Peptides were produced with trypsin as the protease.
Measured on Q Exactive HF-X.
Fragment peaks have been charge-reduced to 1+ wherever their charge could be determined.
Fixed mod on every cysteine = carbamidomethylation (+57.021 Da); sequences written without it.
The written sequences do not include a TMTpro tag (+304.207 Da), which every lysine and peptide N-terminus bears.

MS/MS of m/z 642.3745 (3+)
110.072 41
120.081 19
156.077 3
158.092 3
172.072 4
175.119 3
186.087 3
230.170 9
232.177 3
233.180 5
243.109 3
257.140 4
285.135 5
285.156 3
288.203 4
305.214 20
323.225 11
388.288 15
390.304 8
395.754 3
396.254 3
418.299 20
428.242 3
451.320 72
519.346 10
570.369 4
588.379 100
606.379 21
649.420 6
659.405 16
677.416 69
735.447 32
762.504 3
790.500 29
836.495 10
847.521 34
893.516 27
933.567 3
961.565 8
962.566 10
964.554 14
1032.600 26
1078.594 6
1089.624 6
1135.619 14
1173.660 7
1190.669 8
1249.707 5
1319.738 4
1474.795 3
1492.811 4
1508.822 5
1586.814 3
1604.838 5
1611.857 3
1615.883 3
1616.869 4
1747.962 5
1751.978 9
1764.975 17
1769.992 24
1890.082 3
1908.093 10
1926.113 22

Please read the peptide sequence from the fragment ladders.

The precursor appears at m/z 642.3745 with charge 3+; its neutral mass is 1924.102 Da.

y series, C-terminal residue first, counted from water plus a proton (19.018):
y1 451.320: +432.302 = K(+304.21)
y2 588.379: +137.059 = H
y3 735.447: +147.068 = F
y4 836.495: +101.048 = T
y5 893.516: +57.021 = G
y6 964.554: +71.038 = A
y7 1078.594: +114.040 = N
y8 1135.619: +57.025 = G
y10 1319.738: +184.119 = a gap that fits A + L/I (order open)
Delta (MH+ - last y): 605.37 = a gap, left open

b ions: N-terminus first, starting mass one proton (1.007):
b1 418.299: +417.292 = L/I with the terminal +304.21
b2 519.346: +101.047 = T
b3 606.379: +87.033 = S
b4 677.416: +71.037 = A
b5 790.500: +113.084 = L/I
b6 847.521: +57.021 = G
b7 961.565: +114.044 = N
b8 1032.600: +71.035 = A
b9 1089.624: +57.024 = G
b10 1190.669: +101.045 = T
b12 1474.795: +284.126 = a gap that fits F + H (order open)
Mass difference, last b ion to MH+ minus H2O: 432.30 = K(+304.21)

Matched to LTSALGNAGTFHK, 1924.103 Da calc. The mass differences alone cannot distinguish L from I.

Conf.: confident
What each peak is:
* 451.32 = y1
* 588.38 = y2
* 735.45 = y3
* 836.50 = y4
* 893.52 = y5
* 964.55 = y6
* 1078.59 = y7
* 1135.62 = y8
* 1319.74 = y10
* 418.30 = b1
* 519.35 = b2
* 606.38 = b3
* 677.42 = b4
* 790.50 = b5
* 847.52 = b6
* 961.57 = b7
* 1032.60 = b8
* 1089.62 = b9
* 1190.67 = b10
* 1474.80 = b12
* 570.37 = y2-H2O
* 659.41 = b4-H2O
* 390.30 = a1
* 649.42 = a4
* 762.50 = a5
* 933.57 = a7
* 158.09 = internal NA-CO
* 172.07 = internal GN
* 186.09 = internal NA
* 243.11 = internal GNA
* 257.14 = internal FH-CO
* 285.14 = internal FH
* 285.16 = internal LGN
* 110.07 = imm(H)
* 120.08 = imm(F)
* 305.21 = tag ion